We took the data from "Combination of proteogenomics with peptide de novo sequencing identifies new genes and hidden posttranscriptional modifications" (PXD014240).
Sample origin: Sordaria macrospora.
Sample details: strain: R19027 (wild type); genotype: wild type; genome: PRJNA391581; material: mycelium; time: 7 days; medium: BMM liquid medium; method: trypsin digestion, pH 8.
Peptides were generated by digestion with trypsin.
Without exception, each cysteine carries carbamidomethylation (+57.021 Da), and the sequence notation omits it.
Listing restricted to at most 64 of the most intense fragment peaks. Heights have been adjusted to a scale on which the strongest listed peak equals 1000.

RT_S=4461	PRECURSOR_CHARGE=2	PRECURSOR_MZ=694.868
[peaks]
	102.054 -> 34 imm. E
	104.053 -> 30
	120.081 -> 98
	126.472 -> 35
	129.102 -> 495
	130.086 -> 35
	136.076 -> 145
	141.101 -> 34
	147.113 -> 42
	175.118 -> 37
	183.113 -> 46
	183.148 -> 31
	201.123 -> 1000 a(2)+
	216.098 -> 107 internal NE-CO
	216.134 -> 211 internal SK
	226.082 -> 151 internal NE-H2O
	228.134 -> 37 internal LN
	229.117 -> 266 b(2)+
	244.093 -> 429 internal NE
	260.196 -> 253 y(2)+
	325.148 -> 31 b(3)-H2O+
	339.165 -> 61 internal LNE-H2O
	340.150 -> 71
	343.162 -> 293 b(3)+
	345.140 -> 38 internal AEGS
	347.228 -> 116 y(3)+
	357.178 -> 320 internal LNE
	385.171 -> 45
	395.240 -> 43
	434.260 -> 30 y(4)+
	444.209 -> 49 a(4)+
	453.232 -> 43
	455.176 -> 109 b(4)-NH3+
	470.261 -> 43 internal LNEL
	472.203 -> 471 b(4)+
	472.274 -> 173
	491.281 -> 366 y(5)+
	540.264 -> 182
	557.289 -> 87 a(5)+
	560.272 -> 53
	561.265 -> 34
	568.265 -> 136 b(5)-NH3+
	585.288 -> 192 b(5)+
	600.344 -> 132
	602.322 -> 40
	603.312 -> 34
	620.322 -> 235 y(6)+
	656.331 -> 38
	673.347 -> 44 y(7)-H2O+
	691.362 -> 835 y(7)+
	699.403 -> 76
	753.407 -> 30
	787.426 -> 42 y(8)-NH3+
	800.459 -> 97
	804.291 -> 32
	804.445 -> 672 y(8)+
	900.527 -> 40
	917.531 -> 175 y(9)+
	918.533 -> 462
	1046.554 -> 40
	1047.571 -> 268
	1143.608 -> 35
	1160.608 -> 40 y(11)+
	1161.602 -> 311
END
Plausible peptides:
#1 DLNELIAEGSSKL [0.99]
Formula: C59H101N15O23
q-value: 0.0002
Species: Sordaria macrospora
Order taken from the database: D1-L2, K12-L13